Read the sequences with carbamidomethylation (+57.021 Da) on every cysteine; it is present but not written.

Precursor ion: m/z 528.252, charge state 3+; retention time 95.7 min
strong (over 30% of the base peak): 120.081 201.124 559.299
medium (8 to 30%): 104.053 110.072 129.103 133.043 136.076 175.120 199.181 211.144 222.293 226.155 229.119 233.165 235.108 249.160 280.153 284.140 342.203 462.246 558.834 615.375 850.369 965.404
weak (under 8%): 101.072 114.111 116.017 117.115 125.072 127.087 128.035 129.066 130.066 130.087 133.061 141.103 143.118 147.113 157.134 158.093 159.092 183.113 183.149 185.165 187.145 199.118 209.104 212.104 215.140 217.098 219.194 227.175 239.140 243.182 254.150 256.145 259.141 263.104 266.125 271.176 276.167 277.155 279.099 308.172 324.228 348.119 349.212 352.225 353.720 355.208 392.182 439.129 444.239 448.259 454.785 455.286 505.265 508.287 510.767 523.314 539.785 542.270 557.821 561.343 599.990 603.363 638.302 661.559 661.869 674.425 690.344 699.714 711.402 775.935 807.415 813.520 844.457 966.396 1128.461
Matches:
- DLLLYDCMPWTR (prob. 0.99)
Elemental formula: C71H107N17O20S2
Calculated monoisotopic mass: 1581.7320 Da
Order taken from the database: D1-L2
Assigned peaks: 559.30 is y(4)+, 201.12 is a(2)+, 342.20 is b(3)+, 229.12 is b(2)+, 136.08 is imm(Y), 175.12 is y(1)+, 104.05 is imm(M), 280.15 is y(4)++, 462.25 is y(3)+, 850.37 is y(6)+, 965.40 is y(7)+, 133.04 is imm(C(cam)), 249.16 is internal-LY-CO, 199.18 is internal-LL-CO, 284.14 is internal-PW, 227.18 is internal-LL, 392.18 is internal-LYD, 1128.46 is y(8)+, 455.29 is b(4)+, 690.34 is y(5)+, 276.17 is y(2)+, 159.09 is imm(W), 542.27 is y(4)-NH3+, 505.27 is internal-LLYD, 259.14 is y(2)-NH3+, 439.13 is internal-YDC, 158.09 is y(1)-NH3+, 277.16 is internal-LY, 256.15 is internal-PW-CO, 444.24 is y(3)-H2O+, 279.10 is internal-YD

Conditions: Sampled organism(s): Homo sapiens. Sample conditions: material: kidney tissue; method: LC-MS/MS, Q Exactive HF. Digested with trypsin. Fragmented by HCD.